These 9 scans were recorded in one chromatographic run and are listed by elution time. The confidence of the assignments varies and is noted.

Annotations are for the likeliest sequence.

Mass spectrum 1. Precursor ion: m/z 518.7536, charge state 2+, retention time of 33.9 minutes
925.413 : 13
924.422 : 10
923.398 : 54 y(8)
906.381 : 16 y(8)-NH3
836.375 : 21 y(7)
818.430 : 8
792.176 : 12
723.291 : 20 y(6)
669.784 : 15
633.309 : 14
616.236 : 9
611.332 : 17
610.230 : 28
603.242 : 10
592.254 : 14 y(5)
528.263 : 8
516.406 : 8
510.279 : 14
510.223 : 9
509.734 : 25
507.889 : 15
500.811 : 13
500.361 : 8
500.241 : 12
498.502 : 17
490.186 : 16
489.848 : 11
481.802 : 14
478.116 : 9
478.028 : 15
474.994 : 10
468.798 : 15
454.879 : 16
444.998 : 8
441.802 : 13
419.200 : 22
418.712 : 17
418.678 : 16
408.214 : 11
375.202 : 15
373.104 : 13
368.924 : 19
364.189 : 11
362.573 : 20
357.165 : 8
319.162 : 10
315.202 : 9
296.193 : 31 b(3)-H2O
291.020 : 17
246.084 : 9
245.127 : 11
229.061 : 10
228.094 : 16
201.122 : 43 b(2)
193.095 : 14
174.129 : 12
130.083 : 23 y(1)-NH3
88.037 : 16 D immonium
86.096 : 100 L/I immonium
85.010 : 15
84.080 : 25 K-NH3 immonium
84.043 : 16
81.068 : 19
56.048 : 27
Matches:
1. LSLMNDTDK [98%]
Formula: C42H73N11O17S
Observed mass: 1035.493 Da

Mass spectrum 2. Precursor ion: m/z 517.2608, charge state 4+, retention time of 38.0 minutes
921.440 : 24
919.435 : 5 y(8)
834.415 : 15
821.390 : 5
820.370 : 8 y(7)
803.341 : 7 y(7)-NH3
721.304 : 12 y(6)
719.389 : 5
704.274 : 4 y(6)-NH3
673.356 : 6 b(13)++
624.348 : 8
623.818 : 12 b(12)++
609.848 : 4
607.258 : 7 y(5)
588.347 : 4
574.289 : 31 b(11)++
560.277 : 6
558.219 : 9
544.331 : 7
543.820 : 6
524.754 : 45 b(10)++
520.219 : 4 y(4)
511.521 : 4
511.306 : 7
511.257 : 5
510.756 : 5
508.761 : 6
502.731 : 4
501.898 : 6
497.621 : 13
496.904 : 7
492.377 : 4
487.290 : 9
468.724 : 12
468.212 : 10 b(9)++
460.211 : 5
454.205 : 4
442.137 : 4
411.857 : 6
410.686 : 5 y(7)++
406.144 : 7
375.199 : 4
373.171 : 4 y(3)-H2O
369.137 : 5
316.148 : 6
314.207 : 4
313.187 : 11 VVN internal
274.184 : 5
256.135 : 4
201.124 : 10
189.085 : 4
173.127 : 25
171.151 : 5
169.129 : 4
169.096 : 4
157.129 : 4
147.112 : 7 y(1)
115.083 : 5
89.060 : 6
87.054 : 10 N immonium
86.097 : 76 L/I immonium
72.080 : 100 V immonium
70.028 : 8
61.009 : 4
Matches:
1. SMTHHNVGALVVVNSEEDK [90%]
Formula: C86H140N26O31S
Observed mass: 2065.014 Da
Another precursor seems to contribute: ISDMNSLVR/2 at m/z 517.77, with b(2) 201.124, b(3) 316.148, y(5) 588.347, y(6) 719.389, y(7) 834.415, y(8) 921.440

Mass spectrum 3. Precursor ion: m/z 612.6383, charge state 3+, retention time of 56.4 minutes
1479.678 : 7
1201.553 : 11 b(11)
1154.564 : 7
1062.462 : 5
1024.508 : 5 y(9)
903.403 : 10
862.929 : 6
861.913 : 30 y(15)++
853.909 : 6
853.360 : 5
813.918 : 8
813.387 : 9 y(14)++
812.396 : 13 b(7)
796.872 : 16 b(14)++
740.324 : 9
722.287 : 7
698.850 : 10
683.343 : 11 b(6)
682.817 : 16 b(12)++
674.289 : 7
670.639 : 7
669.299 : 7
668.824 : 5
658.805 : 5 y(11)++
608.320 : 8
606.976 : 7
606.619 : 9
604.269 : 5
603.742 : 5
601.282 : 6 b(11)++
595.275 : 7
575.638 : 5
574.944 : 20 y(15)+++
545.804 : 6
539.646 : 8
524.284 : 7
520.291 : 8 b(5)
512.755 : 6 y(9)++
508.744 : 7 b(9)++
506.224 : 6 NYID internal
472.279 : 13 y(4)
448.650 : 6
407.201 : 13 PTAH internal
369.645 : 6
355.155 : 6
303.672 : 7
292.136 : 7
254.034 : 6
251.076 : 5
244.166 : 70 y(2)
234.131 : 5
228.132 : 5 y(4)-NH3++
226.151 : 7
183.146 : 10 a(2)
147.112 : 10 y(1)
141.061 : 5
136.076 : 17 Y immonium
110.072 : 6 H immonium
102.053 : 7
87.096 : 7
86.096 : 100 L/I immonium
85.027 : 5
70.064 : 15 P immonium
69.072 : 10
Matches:
1. IPTAHYEFGANYIDPK [99%]
Formula: C86H122N20O25
Observed mass: 1834.893 Da

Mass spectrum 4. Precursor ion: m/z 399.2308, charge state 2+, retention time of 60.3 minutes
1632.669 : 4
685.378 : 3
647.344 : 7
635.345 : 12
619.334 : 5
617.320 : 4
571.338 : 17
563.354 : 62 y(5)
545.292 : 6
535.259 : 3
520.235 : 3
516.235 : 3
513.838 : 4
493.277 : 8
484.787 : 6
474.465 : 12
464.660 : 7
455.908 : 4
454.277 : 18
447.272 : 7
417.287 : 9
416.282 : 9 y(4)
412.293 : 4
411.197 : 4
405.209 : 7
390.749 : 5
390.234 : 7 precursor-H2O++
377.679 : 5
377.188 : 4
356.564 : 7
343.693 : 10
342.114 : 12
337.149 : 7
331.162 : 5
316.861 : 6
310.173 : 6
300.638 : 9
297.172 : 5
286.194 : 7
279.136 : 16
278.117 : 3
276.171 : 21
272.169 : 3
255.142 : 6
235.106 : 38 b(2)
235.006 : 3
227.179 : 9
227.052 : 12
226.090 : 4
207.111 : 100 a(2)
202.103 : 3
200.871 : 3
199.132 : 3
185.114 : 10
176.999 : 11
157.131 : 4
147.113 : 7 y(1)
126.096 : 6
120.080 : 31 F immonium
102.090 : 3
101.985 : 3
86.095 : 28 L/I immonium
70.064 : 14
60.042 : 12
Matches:
1. SFFGIVK [70%]
2. other [30%]
Observed mass: 796.447 Da

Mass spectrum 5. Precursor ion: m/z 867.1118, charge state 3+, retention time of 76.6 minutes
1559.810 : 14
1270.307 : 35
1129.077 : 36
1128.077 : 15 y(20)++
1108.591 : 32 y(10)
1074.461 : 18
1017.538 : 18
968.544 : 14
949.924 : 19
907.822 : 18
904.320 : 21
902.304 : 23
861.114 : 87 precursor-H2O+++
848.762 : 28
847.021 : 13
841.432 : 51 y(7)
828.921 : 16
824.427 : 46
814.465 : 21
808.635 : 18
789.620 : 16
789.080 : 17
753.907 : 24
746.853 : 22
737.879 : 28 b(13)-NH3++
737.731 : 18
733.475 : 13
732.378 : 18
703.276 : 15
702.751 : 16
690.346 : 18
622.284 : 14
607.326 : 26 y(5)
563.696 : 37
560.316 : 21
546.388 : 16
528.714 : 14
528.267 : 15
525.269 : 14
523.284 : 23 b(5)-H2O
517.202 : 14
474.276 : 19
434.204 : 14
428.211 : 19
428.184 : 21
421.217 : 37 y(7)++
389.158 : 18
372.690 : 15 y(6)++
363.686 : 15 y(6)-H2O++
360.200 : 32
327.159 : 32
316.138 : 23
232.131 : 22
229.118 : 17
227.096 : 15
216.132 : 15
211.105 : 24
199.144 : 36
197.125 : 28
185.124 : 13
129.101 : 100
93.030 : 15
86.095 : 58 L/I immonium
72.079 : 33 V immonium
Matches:
1. ESKPVYISISC[Carbamidomethyl]NLPGIPHPTFSR [60%]
2. other [40%]
Observed mass: 2598.314 Da

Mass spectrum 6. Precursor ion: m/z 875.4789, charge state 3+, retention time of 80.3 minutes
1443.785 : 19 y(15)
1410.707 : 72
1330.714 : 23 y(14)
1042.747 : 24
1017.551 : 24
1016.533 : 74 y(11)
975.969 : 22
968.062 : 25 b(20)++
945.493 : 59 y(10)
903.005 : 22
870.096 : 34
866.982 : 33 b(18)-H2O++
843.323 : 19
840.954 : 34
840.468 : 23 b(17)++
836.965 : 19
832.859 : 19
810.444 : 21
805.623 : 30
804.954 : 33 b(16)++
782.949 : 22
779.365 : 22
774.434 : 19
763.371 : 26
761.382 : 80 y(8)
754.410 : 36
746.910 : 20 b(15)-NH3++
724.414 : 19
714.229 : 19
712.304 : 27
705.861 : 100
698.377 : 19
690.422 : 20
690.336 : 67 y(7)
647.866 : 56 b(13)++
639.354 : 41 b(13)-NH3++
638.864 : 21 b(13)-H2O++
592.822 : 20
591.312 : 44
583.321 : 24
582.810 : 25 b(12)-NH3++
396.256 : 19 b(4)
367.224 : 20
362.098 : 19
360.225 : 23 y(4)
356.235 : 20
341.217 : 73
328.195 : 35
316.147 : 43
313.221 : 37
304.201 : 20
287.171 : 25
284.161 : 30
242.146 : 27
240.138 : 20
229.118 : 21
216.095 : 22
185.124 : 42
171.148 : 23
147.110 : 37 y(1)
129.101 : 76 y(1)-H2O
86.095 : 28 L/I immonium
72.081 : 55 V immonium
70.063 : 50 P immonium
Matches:
1. KPAVNLGGETLTISQVAAIASQDGGVK [90%]
Formula: C113H194N32O39
Observed mass: 2623.415 Da

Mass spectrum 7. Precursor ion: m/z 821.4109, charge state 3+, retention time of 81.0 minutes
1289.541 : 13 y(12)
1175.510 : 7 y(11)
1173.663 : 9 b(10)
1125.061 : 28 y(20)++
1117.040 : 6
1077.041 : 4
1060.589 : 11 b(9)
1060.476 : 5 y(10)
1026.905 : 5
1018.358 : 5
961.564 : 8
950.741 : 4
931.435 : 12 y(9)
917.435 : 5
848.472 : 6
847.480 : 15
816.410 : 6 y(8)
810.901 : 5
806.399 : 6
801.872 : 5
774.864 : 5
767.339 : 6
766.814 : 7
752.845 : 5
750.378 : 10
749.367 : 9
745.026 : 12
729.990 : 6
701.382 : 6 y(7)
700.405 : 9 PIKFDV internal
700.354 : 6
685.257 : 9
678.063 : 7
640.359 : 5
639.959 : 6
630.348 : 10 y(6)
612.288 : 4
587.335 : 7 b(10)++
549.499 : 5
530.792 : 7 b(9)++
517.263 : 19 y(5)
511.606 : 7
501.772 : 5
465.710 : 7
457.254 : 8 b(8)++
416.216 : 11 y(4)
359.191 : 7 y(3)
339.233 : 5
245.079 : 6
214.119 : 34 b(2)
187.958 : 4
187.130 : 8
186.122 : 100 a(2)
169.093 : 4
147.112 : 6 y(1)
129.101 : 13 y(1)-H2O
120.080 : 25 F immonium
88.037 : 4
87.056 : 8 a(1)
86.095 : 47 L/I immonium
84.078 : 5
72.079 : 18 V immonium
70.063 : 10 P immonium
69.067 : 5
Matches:
1. NVPIKFDVFINDEDDALTGPDK [99%]
Formula: C110H168N26O38
Observed mass: 2461.211 Da

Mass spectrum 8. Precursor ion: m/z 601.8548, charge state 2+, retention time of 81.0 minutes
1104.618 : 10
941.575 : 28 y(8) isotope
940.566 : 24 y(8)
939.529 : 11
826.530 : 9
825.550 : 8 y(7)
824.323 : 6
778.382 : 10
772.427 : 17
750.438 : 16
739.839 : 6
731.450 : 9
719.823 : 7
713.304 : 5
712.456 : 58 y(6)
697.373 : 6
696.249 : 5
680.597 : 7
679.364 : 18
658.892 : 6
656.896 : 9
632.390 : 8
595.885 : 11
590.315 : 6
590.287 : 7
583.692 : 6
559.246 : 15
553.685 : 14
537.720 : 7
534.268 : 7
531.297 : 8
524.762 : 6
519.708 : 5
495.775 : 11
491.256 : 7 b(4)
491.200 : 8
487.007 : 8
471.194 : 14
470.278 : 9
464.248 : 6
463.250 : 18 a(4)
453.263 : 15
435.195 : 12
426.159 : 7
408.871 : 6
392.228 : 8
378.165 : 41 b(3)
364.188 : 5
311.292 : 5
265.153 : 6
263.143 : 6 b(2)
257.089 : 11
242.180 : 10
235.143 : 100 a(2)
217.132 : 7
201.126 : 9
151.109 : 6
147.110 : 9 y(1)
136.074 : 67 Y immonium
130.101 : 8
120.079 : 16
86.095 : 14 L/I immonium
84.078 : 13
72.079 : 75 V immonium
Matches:
1. VYDIPIELLK [90%]
Formula: C58H95N11O16
Observed mass: 1201.695 Da

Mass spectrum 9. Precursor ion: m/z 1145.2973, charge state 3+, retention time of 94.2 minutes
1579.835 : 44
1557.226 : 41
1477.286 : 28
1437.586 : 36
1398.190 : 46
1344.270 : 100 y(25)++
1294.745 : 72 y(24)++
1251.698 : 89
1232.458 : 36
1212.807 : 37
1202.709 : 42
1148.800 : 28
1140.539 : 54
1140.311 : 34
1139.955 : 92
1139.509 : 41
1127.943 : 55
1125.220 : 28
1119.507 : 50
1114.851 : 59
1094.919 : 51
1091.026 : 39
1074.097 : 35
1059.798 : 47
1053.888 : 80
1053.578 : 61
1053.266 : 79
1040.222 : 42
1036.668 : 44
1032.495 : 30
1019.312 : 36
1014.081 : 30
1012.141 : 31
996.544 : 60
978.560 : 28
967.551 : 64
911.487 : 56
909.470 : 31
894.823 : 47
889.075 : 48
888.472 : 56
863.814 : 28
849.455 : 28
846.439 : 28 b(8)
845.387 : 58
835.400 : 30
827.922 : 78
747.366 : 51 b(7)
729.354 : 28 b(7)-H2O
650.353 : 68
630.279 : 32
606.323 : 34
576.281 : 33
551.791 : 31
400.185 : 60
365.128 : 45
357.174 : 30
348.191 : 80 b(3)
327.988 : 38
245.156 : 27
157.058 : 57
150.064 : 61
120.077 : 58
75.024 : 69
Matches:
1. YIAVGNEVSPIHQASLAQSLRPALVNVFNAVR [60%]
2. other [40%]
Observed mass: 3432.870 Da

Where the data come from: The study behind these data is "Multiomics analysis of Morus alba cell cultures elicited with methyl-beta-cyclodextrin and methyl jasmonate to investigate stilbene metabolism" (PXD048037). Sample: Morus alba. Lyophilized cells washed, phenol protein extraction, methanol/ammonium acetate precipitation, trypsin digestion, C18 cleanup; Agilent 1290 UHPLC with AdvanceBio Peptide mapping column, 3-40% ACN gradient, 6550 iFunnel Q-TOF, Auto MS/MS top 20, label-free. The protein sample was treated with trypsin for digestion. Precursors were fragmented using CID; instrument: 6550 iFunnel Q-TOF LC/MS.